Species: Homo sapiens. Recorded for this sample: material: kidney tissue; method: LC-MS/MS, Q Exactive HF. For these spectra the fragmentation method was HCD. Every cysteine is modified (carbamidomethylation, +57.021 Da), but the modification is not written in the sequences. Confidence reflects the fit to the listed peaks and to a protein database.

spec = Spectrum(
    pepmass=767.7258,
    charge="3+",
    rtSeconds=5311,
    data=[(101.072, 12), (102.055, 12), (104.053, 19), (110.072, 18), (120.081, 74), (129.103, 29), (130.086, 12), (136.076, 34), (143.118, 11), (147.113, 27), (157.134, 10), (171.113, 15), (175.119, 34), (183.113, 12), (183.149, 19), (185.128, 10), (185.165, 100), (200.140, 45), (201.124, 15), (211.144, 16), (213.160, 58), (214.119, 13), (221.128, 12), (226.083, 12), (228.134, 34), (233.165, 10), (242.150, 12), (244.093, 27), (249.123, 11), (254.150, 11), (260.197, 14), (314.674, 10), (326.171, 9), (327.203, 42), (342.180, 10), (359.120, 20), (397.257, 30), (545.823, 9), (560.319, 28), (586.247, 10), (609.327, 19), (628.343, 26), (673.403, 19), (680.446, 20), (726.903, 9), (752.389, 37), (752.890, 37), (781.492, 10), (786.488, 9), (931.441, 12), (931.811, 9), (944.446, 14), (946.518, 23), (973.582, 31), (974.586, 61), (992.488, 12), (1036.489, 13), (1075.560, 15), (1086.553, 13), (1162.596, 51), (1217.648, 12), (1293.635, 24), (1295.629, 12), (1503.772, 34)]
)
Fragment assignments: 102.055 is imm. E | 104.053 is imm. M | 110.072 is imm. H | 129.103 is y1-H2O | 130.086 is y1-NH3 | 136.076 is imm. Y | 147.113 is y1 | 183.149 is internal PL-CO | 185.165 is a2 | 200.140 is internal NL-CO | 211.144 is internal PL | 213.160 is b2 | 214.119 is internal VN | 226.083 is internal NE-H2O | 228.134 is internal NL | 244.093 is internal NE | 260.197 is y2 | 326.171 is internal DPL | 327.203 is b3 | 342.180 is internal NLN | 359.120 is internal NED | 397.257 is y3 | 560.319 is y4 | 673.403 is y5 | 752.389 is y12²⁺ | 752.890 is y12²⁺ 13C | 786.488 is y6 | 931.441 is y15²⁺ | 946.518 is y7 | 1036.489 is y17-NH3²⁺ | 1075.560 is y8 | 1162.596 is y9 | 1293.635 is y10 | 1503.772 is y12
Top hit: LVNLNEDPLMSECLLYHIK
Match confidence: 99%
Other candidates: none close
Modified residues: only the fixed ones | Molecular formula: C102H165N25O31S2 | Calculated mass: 2300.1545 Da | Explained intensity: 63% | Protein: Kinesin-like protein KIF1C (KIF1C, O43896)